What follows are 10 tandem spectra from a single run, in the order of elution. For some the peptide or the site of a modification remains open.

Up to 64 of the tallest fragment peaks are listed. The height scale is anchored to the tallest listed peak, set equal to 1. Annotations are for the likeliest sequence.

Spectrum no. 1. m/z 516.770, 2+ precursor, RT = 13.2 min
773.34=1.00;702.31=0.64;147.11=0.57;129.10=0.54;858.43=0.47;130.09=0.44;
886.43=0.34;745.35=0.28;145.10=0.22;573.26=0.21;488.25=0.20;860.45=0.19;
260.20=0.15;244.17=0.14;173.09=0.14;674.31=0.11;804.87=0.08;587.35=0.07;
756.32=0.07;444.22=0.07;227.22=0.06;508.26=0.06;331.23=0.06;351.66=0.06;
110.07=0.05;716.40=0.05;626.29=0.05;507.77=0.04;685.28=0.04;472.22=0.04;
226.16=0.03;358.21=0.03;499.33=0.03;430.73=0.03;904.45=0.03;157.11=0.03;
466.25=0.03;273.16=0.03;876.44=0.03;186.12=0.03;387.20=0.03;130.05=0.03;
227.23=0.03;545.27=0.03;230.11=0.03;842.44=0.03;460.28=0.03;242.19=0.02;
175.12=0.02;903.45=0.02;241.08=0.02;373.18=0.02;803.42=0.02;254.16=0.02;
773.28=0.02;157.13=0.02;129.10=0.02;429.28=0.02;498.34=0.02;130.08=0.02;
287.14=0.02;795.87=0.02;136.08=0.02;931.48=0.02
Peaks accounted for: b7 773.34; b6 702.31; y1 147.11; y1-H2O 129.10; a8 858.43; y1-NH3 130.09; b8 886.43; a7 745.35; b5 573.26; y2 260.20; a6 674.31; b7-NH3 756.32; b4 444.22; precursor-NH3²⁺ 508.26; y3 331.23; b6²⁺ 351.66; precursor-H2O²⁺ 507.77; b6-NH3 685.28; y8 876.44; a5 545.27; y4 460.28; y2-H2O 242.19; b3 373.18; b5²⁺ 287.14
Leading candidate: RSEAEEAIK [98%]
Bond coverage: 7 of 8; Neutral mass: 1031.525 Da

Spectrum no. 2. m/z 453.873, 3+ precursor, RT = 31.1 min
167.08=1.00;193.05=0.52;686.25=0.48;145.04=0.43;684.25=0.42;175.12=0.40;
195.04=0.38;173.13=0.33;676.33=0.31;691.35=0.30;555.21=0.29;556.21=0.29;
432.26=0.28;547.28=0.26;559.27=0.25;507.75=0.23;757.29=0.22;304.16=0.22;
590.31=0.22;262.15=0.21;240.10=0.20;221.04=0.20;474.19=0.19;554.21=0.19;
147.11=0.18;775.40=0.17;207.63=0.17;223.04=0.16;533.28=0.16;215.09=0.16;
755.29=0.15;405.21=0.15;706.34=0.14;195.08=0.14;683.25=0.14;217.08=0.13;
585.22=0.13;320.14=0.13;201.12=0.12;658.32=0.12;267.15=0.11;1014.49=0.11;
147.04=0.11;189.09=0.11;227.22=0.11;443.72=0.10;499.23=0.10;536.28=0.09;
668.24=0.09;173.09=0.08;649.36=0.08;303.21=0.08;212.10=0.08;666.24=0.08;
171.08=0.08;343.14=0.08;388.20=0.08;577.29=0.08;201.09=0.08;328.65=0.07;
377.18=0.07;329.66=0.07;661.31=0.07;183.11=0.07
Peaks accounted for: y1 175.12; y5 676.33; y4 547.28; y6 775.40; b5 585.22; y5-H2O 658.32; y6²⁺ 388.20; y5-H2O²⁺ 329.66
Leading candidate: [-17.0265]-QNC[+45.9877]LPVEKEDR [40%]; or anything else [60%]
Neutral mass: 1358.597 Da

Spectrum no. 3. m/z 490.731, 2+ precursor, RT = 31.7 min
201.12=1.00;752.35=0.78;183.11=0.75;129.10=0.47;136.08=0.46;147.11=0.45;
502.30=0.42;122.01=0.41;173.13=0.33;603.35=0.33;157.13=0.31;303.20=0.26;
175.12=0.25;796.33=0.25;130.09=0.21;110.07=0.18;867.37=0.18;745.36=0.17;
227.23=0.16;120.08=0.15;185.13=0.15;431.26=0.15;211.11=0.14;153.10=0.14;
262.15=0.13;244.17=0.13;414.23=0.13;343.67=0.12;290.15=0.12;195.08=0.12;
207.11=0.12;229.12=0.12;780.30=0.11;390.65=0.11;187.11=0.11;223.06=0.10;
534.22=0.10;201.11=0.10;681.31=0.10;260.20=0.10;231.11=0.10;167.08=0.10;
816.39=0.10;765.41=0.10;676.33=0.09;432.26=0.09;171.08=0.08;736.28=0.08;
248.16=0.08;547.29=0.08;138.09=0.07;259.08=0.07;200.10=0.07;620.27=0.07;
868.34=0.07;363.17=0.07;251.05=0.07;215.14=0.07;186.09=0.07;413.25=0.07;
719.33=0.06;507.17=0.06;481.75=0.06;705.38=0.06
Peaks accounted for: a2 201.12; y7 752.35; y1-H2O 129.10; y1 147.11; y5 502.30; y6 603.35; y3 303.20; y1-NH3 130.09; y4 431.26; b2-H2O 211.11; y4-NH3 414.23; b2 229.12; y4-H2O 413.25
Leading candidate: EVC[+45.9877]TAQGVK [90%]
Neutral mass: 979.447 Da

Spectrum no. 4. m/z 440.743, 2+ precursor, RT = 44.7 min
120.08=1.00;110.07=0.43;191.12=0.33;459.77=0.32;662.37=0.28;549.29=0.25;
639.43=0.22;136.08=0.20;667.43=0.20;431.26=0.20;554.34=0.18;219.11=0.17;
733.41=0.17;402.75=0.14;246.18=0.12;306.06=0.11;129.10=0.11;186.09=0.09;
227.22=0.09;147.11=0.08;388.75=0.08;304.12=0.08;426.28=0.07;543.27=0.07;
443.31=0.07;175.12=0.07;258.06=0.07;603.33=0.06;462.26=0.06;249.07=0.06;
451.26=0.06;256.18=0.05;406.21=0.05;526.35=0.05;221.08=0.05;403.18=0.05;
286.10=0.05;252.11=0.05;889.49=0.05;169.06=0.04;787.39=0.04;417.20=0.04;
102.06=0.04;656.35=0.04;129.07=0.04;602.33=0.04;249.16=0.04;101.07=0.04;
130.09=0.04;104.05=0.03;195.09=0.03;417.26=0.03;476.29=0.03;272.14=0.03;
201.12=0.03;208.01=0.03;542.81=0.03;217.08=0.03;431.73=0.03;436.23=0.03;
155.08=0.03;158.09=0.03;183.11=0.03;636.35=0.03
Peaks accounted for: Imm-F 120.08; a2 191.12; y6 662.37; y5 549.29; b2 219.11; y7 733.41; y2 246.18; y1-H2O 129.10; y1 147.11; int. SSE 304.12; y4 462.26; int. SSEV 403.18; int. SSE-H2O 286.10; int. ISSE 417.20; Imm-E 102.06; y1-NH3 130.09
Leading candidate: FAISSEVK [95%]
Bond coverage: 6 of 7; Neutral mass: 879.471 Da

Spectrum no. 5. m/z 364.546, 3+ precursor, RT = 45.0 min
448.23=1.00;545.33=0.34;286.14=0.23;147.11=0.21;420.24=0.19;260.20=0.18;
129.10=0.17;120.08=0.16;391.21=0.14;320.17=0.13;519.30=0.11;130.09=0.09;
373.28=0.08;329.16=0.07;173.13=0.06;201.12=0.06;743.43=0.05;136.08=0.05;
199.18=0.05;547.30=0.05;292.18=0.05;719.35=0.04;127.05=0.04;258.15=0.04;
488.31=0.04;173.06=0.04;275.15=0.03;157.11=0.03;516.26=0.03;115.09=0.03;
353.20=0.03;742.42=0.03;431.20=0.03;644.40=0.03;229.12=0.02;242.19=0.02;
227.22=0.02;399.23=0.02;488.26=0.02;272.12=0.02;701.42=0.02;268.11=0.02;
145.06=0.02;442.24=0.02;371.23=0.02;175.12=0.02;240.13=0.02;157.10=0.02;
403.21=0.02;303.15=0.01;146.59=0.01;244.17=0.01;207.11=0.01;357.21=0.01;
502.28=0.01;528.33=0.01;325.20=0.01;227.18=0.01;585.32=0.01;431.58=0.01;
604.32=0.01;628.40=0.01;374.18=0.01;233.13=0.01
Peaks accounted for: no assignments
Leading candidate: no peptide assigned
Neutral mass: 1090.616 Da

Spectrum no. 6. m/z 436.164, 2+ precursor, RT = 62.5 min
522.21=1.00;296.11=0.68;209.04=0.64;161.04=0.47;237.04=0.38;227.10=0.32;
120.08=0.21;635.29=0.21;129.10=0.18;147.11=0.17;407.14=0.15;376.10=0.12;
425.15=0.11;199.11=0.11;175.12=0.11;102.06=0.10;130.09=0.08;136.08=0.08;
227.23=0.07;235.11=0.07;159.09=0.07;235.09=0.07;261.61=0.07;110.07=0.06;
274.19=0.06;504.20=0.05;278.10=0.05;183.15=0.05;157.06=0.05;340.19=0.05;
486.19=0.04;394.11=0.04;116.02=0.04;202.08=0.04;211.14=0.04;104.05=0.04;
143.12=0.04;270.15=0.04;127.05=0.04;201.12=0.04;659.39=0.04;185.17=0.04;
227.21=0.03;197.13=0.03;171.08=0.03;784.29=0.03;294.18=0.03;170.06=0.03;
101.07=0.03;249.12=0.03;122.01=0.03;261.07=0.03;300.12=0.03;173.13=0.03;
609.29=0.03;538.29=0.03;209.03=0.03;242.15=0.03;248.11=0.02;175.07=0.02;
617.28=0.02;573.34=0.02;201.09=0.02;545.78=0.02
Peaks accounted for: y4 522.21; y2 296.11; a2 209.04; b2 237.04; int. PE 227.10; y5 635.29; y1-H2O 129.10; y1 147.11; y3-H2O 407.14; int. PEC[+45.9877] 376.10; y3 425.15; int. PE-CO 199.11; Imm-E 102.06; y1-NH3 130.09; y4²⁺ 261.61; y4-H2O 504.20; y2-H2O 278.10; int. IP-CO 183.15; int. IPE 340.19; int. IP 211.14; y6 784.29; y5-H2O 617.28
Leading candidate: SC[+45.9877]IPEC[+45.9877]K [90%]
Neutral mass: 870.313 Da

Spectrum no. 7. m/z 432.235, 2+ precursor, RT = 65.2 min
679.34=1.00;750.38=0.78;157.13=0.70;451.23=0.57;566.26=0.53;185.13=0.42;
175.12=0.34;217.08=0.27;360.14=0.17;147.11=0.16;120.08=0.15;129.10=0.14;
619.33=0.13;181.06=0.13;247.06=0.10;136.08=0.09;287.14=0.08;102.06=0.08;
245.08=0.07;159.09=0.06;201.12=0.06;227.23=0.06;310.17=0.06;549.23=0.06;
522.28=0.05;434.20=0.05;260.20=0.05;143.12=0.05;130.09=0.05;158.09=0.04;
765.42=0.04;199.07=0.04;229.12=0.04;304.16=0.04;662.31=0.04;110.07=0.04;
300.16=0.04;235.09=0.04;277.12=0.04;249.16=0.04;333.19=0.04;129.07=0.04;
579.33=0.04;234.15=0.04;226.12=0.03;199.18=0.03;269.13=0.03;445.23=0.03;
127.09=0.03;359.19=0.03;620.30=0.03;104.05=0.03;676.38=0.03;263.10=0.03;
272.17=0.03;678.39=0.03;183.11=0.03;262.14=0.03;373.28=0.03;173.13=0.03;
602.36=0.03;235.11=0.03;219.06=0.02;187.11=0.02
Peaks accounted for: y5 679.34; y6 750.38; a2 157.13; y3 451.23; y4 566.26; b2 185.13; y1 175.12; Imm-F 120.08; y2-NH3 287.14; Imm-E 102.06; int. LD-CO 201.12; y4-NH3 549.23; y3-NH3 434.20; y1-NH3 158.09; int. LD 229.12; y2 304.16; y5-NH3 662.31; int. ALD 300.16; int. FE 277.12; int. DF 263.10; int. DF-CO 235.11
Leading candidate: LALDFER [95%]
Bond coverage: 6 of 6; Neutral mass: 862.455 Da

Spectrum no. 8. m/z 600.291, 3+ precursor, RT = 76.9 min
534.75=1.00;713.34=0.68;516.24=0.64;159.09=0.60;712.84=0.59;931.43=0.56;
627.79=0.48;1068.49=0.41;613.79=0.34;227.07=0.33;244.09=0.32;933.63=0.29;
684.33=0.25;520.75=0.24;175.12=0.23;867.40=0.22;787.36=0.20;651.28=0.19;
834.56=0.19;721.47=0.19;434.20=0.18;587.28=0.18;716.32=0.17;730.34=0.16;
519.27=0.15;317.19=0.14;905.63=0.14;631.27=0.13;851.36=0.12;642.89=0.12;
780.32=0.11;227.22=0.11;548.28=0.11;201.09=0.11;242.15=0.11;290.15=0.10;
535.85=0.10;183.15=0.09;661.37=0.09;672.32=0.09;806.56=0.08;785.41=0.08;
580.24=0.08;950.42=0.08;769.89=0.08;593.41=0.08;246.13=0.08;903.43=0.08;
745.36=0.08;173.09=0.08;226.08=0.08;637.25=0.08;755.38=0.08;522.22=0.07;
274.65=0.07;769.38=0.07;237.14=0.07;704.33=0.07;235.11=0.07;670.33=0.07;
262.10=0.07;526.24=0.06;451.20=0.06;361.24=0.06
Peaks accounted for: no assignments
Leading candidate: unidentified
Neutral mass: 1797.851 Da
Some peaks fit a peptide that may have been co-isolated: RPLILQLVHVDPEDR (3+), giving y1 175.12; y2 290.15; y4 516.24; b5 593.41; y5 631.27; b6 721.47; y6 730.34; b7 834.56; y7 867.40; b8 933.63

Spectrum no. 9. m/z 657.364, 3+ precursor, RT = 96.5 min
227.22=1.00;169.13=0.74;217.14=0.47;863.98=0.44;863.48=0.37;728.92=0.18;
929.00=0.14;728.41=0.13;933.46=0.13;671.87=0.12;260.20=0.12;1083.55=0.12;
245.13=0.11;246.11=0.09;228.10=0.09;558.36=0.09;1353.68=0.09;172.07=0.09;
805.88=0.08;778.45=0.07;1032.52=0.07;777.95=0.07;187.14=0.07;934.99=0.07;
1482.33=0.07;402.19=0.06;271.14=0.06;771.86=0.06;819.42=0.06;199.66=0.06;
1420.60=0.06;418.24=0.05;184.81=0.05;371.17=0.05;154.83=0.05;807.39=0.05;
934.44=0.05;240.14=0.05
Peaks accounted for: a2 217.14; y16²⁺ 13C 863.98; y16²⁺ 863.48; y13²⁺ 13C 728.92; y17²⁺ 929.00; y13²⁺ 728.41; y12²⁺ 671.87; y2 260.20; b2 245.13; y5 558.36; y14²⁺ 13C 778.45; y14²⁺ 777.95; y3²⁺ 187.14; int. GNV 271.14
Leading candidate: LMGNVLGLDRDEVGQLLK [90%]
Bond coverage: 8 of 17; Neutral mass: 1969.070 Da

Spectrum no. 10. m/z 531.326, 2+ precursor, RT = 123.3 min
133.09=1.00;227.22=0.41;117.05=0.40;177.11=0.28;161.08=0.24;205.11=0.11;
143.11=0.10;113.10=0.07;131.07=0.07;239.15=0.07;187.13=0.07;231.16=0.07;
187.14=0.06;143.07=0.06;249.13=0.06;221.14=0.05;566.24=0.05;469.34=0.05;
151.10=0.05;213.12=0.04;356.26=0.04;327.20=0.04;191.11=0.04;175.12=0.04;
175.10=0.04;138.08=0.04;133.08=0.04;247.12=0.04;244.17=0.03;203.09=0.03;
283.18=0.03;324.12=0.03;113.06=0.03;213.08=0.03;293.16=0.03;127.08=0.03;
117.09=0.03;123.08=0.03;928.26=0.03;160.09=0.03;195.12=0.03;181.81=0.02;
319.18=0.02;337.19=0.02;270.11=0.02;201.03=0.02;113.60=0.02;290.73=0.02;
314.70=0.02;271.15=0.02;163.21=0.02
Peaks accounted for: no assignments
Leading candidate: no reliable match
Neutral mass: 1060.637 Da

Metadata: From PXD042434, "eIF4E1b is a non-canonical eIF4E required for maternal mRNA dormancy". The sample was taken from Danio rerio. Proteins were subjected to digestion with trypsin. Peptides were fragmented with HCD.